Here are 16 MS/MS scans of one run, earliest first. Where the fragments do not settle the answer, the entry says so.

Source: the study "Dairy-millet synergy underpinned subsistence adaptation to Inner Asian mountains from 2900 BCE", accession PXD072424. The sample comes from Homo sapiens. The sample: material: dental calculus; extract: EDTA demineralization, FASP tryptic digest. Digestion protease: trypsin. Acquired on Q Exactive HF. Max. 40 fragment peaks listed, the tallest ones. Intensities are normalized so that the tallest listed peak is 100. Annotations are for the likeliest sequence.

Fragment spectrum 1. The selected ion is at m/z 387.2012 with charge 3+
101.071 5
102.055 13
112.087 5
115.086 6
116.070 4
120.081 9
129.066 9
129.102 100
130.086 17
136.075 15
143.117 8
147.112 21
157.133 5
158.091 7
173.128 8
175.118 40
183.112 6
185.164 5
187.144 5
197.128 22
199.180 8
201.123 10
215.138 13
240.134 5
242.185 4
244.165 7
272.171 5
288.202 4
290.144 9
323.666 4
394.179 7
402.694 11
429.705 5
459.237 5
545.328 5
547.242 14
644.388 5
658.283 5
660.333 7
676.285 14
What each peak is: 175.118 = y1 | 290.144 = y2 | 547.242 = y4 | 676.285 = y5 | 402.694 = y6²⁺ | 459.237 = y7²⁺ | 158.091 = y1-NH3 | 394.179 = y6-NH3²⁺ | 102.055 = a1 | 215.138 = a2 | 101.071 = immonium Q | 112.087 = immonium R-NH3
Potential peptides:
1) EILKEQEN[+0.9840]R, 98%

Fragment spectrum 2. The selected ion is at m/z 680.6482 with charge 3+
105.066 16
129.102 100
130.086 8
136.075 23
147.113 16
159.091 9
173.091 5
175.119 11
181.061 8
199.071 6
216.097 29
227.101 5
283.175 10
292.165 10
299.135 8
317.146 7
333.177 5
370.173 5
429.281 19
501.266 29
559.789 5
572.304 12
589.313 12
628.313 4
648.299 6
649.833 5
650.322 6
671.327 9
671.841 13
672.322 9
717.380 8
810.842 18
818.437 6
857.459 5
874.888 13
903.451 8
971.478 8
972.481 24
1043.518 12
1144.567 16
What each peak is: 147.113 = y1 | 429.281 = y4 | 589.313 = y5 | 903.451 = y7 | 810.842 = y13²⁺ | 874.888 = y14²⁺ | 292.165 = b2 | 129.102 = y1-H2O | 130.086 = y1-NH3 | 283.175 = internal PGK | 136.075 = immonium Y | 159.091 = immonium W
Potential peptides:
1) YKKPEC[+57.0215]Q[+0.9840]SDWQC[+57.0215]PGKK, 80%

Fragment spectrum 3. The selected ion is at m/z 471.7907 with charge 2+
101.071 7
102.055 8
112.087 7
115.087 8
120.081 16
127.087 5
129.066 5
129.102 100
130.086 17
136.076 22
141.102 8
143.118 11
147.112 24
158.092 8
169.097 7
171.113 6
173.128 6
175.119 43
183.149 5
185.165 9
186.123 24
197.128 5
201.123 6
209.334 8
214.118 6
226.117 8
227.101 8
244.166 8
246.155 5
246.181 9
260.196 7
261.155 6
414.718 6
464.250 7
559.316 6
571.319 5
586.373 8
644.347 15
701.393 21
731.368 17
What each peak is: 175.119 = y1 | 246.155 = y2 | 586.373 = y6 | 701.393 = y7 | 158.092 = y1-NH3 | 112.087 = immonium R-NH3
Potential peptides:
1) IKN[+0.9840]AIGVAR, 85%

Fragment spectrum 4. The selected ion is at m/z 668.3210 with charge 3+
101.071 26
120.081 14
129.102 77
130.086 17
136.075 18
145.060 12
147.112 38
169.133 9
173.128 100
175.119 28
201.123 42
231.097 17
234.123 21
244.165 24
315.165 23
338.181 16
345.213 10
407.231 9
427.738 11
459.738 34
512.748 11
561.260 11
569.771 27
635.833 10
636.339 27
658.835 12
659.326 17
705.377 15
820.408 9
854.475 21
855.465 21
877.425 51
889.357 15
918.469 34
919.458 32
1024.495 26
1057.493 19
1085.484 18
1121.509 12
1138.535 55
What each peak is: 147.112 = y1 | 636.339 = y5 | 918.469 = y8 | 459.738 = y8²⁺ | 145.060 = b2 | 889.357 = b8 | 1085.484 = b10 | 129.102 = y1-H2O | 130.086 = y1-NH3 | 854.475 = y8-CH4SO | 427.738 = y8-CH4SO²⁺ | 1057.493 = a10 | 101.071 = immonium Q
Potential peptides:
1) SGQ[+0.9840]SEDRQPVPGQQM[+15.9949]TLK, 45%
2) SGQSEDRQ[+0.9840]PVPGQQM[+15.9949]TLK, 30%
3) SGQSEDRQ[+0.9840]PVP[+15.9949]GQQMTLK, 5%

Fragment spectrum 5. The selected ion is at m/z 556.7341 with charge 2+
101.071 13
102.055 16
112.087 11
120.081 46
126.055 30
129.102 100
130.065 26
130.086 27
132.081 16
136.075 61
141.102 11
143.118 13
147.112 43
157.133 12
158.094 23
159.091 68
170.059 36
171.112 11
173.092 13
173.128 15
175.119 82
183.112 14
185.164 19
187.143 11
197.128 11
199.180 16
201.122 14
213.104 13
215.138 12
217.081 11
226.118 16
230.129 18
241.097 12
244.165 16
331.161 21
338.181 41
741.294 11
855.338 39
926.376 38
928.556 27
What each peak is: 175.119 = y1 | 338.181 = y2 | 741.294 = y5 | 855.338 = y6 | 926.376 = y7 | 158.094 = y1-NH3 | 230.129 = a2 | 101.071 = immonium Q | 112.087 = immonium R-NH3 | 136.075 = immonium Y | 159.091 = immonium W
Potential peptides:
1) WANQC[+57.0215]N[+0.9840]YR, 90%
2) WANQ[+0.9840]C[+57.0215]NYR, 10%

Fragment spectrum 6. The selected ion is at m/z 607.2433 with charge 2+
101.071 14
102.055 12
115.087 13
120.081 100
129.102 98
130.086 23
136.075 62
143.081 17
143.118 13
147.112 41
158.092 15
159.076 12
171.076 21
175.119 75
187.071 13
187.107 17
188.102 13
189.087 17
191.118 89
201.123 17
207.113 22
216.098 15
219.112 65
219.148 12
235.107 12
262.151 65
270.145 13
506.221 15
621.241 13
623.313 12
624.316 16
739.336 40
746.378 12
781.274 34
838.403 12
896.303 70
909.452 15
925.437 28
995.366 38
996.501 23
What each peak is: 175.119 = y1 | 262.151 = y2 | 506.221 = y4 | 621.241 = y5 | 781.274 = y6 | 896.303 = y7 | 995.366 = y8 | 219.112 = b2 | 158.092 = y1-NH3 | 191.118 = a2 | 102.055 = immonium E | 120.081 = immonium F
Potential peptides:
1) AFVN[+0.9840]C[+57.0215]DEN[+0.9840]SR, 99%

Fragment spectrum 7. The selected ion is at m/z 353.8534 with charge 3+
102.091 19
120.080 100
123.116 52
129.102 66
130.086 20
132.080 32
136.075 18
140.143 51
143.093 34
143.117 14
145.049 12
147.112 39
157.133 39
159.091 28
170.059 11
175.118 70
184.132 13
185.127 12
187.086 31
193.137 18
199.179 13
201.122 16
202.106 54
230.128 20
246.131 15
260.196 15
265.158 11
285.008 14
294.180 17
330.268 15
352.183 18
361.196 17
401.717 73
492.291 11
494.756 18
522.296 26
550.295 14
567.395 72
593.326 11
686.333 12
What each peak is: 175.118 = y1 | 352.183 = y5²⁺ | 401.717 = y6²⁺ | 494.756 = y7²⁺ | 686.333 = y5-NH3 | 230.128 = a2 | 159.091 = immonium W
Potential peptides:
1) AWVAWRN[+0.9840]R, 95%

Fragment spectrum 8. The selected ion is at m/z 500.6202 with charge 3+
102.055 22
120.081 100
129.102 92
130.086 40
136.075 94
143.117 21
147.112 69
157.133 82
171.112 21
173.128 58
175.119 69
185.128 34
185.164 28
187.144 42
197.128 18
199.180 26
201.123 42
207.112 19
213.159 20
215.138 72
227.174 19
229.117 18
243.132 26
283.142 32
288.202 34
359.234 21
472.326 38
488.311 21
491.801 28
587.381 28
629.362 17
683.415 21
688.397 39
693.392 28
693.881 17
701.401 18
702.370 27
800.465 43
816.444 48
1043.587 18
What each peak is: 175.119 = y1 | 288.202 = y2 | 359.234 = y3 | 472.326 = y4 | 800.465 = y7 | 1043.587 = y9 | 629.362 = y11²⁺ | 693.881 = y12²⁺ | 243.132 = b2 | 215.138 = a2 | 102.055 = immonium E
Potential peptides:
1) LETLDKN[+0.9840]NVLAIR, 60%
2) LETLDKNN[+0.9840]VLAIR, 35%

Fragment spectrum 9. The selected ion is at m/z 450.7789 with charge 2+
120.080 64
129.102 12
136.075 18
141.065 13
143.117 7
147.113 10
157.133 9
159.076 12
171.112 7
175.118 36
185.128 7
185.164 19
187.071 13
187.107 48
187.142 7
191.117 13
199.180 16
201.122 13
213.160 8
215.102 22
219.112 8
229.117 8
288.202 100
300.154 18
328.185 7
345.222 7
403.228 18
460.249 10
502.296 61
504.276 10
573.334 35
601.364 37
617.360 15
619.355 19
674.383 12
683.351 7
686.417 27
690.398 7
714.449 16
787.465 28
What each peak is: 175.118 = y1 | 288.202 = y2 | 617.360 = y5 | 143.117 = a1
Potential peptides:
1) K[+42.0106]LSELLR, 40%
2) [+42.0106]-KLSELLR, 35%
3) TLLVAIDR, 5%

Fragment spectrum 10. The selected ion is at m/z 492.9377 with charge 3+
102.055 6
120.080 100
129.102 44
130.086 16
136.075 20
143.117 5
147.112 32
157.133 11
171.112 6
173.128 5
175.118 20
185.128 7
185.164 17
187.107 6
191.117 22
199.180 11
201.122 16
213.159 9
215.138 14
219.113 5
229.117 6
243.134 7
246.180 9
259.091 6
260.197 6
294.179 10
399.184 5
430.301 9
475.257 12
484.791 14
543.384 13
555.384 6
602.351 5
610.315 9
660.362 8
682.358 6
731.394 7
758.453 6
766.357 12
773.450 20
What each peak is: 147.112 = y1 | 260.197 = y2 | 602.351 = y5 | 731.394 = y6 | 682.358 = y11²⁺ | 243.134 = b2 | 129.102 = y1-H2O | 130.086 = y1-NH3 | 215.138 = a2 | 102.055 = immonium E | 120.080 = immonium F
Potential peptides:
1) IEEVFKEVQN[+0.9840]LK, 55%
2) IEEVFKEVQ[+0.9840]NLK, 45%

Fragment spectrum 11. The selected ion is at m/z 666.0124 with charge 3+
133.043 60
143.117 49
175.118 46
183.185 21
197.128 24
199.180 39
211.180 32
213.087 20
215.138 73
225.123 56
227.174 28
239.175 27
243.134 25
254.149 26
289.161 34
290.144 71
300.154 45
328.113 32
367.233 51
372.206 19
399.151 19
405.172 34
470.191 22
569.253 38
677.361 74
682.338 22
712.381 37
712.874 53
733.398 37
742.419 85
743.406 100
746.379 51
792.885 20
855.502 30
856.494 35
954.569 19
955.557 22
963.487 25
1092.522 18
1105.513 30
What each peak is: 175.118 = y1 | 289.161 = y2 | 742.419 = y6 | 855.502 = y7 | 954.569 = y8 | 712.381 = y13²⁺ | 243.134 = b2 | 300.154 = b3 | 225.123 = b2-H2O | 215.138 = a2 | 328.113 = internal PDD | 399.151 = internal PDDA | 569.253 = internal PDDAAV | 133.043 = immonium C(cam)
Potential peptides:
1) ELGIC[+57.0215]PDDAAVIPIKN[+0.9840]NR, 70%
2) ELGIC[+57.0215]PDDAAVIPIKNN[+0.9840]R, 20%

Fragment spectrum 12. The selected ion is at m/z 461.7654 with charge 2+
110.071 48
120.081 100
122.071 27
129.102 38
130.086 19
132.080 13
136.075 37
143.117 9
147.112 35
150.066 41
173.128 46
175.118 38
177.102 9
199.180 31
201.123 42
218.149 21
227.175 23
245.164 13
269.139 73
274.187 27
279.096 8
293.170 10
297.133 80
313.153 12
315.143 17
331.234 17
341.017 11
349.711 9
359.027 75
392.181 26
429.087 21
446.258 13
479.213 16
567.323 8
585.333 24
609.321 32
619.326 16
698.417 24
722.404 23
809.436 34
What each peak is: 147.112 = y1 | 331.234 = y3 | 446.258 = y4 | 609.321 = y5 | 722.404 = y6 | 809.436 = y7 | 201.123 = b2 | 129.102 = y1-H2O | 130.086 = y1-NH3 | 173.128 = a2 | 392.181 = internal IYN[+0.9840] | 479.213 = internal SIYN[+0.9840] | 136.075 = immonium Y
Potential peptides:
1) LSIYN[+0.9840]ALK, 99%

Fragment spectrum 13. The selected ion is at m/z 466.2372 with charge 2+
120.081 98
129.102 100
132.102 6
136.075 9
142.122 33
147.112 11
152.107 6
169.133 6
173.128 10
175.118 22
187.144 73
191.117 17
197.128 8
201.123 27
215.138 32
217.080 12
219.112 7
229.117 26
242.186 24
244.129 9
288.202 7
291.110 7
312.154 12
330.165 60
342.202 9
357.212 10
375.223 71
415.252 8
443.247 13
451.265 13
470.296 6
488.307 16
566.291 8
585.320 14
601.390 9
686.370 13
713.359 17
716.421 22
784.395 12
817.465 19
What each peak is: 175.118 = y1 | 451.265 = y3 | 566.291 = y4 | 713.359 = y5 | 784.395 = y6 | 219.112 = b2 | 191.117 = a2 | 120.081 = immonium F | 136.075 = immonium Y
Potential peptides:
1) FAFN[+0.9840]LYR, 90%

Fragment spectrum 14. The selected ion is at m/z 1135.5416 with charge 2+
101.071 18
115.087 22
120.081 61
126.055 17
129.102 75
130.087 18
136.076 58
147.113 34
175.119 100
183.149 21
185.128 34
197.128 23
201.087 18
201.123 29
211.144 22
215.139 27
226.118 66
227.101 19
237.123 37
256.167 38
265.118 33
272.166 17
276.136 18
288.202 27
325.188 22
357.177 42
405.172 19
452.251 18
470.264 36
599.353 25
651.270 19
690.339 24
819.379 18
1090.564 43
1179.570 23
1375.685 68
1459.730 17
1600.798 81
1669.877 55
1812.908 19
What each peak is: 175.119 = y1 | 288.202 = y2 | 690.339 = y6 | 819.379 = y7 | 1179.570 = y10 | 1375.685 = y12 | 1600.798 = y14 | 265.118 = b2 | 651.270 = b6-H2O | 237.123 = a2 | 197.128 = internal PV | 201.087 = internal AE | 226.118 = internal PQ | 227.101 = internal EP | 276.136 = internal FGA | 325.188 = internal QPV | 101.071 = immonium Q | 120.081 = immonium F | 136.076 = immonium Y
Potential peptides:
1) TYFGAEPQPVNFVEASDQ[+0.9840]IR as its M+1 isotope, 85%

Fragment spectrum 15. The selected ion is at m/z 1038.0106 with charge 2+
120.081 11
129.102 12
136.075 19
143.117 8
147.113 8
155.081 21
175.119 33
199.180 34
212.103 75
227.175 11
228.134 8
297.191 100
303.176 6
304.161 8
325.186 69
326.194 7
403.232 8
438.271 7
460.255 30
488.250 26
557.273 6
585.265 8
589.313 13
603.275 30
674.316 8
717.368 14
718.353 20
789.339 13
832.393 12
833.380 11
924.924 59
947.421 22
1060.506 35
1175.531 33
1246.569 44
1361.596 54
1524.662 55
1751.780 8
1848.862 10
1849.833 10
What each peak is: 175.119 = y1 | 304.161 = y2 | 403.232 = y3 | 589.313 = y4 | 718.353 = y5 | 833.380 = y6 | 947.421 = y7 | 1060.506 = y8 | 1175.531 = y9 | 1246.569 = y10 | 1361.596 = y11 | 1524.662 = y12 | 1751.780 = y15 | 924.924 = y16²⁺ | 227.175 = b2 | 438.271 = b5 | 199.180 = a2 | 155.081 = internal PG | 212.103 = internal PGG | 228.134 = internal LN | 325.186 = internal IPGG | 488.250 = internal PGGIY | 603.275 = internal PGGIYN[+0.9840] | 136.075 = immonium Y
Potential peptides:
1) IIPGGIYN[+0.9840]ADLNDEWVQ[+0.9840]R, 99%

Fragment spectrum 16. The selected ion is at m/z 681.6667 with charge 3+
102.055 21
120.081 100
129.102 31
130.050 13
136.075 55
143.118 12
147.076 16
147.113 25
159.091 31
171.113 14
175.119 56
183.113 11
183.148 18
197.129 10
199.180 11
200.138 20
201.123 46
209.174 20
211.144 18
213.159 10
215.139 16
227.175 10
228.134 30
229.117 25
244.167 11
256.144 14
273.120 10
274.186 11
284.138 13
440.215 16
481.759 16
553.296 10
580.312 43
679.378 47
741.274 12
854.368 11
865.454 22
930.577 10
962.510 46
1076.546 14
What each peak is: 175.119 = y1 | 580.312 = y4 | 679.378 = y5 | 865.454 = y6 | 962.510 = y7 | 481.759 = y7²⁺ | 1076.546 = y8 | 229.117 = b2 | 741.274 = b6 | 854.368 = b7 | 201.123 = a2 | 199.180 = internal II-CO | 200.138 = internal IN-CO | 227.175 = internal II | 228.134 = internal IN | 256.144 = internal PW-CO | 284.138 = internal PW | 102.055 = immonium E | 136.075 = immonium Y | 159.091 = immonium W
Potential peptides:
1) VEN[+0.9840]SM[+15.9949]YIINPWVYLER, 95%